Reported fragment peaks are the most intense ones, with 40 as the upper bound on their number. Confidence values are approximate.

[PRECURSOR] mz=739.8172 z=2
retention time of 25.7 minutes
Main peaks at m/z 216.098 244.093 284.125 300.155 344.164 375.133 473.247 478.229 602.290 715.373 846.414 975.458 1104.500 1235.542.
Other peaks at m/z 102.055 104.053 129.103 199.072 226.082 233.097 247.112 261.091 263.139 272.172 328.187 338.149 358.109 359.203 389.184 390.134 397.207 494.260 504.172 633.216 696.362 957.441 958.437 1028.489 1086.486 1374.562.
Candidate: NEMEEMIENSPR
ID confidence: 99%
Mods: none
Molecular formula: C58H95N17O24S2
Calculated monoisotopic mass: 1477.6177 Da
Intensity explained: 64%
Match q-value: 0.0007
Protein: ATPase (SAMN02745219_02880, A0A1M6KGH9)
Position in protein: 8-19
Measured neutral mass: 1477.620 Da
Annotated peaks: E immonium at 102.055; M immonium at 104.053; a(2) at 216.098; b(2)-H2O at 226.082; internal-EM-CO at 233.097; b(2) at 244.093; internal-EM at 261.091; y(2) at 272.172; b(3)-NH3 at 358.109; y(3) at 359.203; b(3) at 375.133; internal-EME at 390.134; y(4) at 473.247; b(4) at 504.172; y(5) at 602.290; b(5) at 633.216; y(6) at 715.373; y(7) at 846.414; y(8)-H2O at 957.441; y(8)-NH3 at 958.437; y(8) at 975.458; y(9)-H2O at 1086.486; y(9) at 1104.500; y(10) at 1235.542

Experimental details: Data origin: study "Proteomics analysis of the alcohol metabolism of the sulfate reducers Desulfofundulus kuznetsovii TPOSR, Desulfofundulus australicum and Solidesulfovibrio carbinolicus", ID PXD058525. Conditions of this sample: organism: Desulfofundulus kuznetsovii; strain: TPOSR; material: cells; genotype: wild type; treatment: electron donor: butanol; dose: 5 mM; medium: sulfate basal medium with cobalt and vitamin B12; time: mid-exponential phase; setting: 55 °C. Protein digestion was performed with trypsin. Note that the data were acquired on Orbitrap Exploris 480 with HCD fragmentation.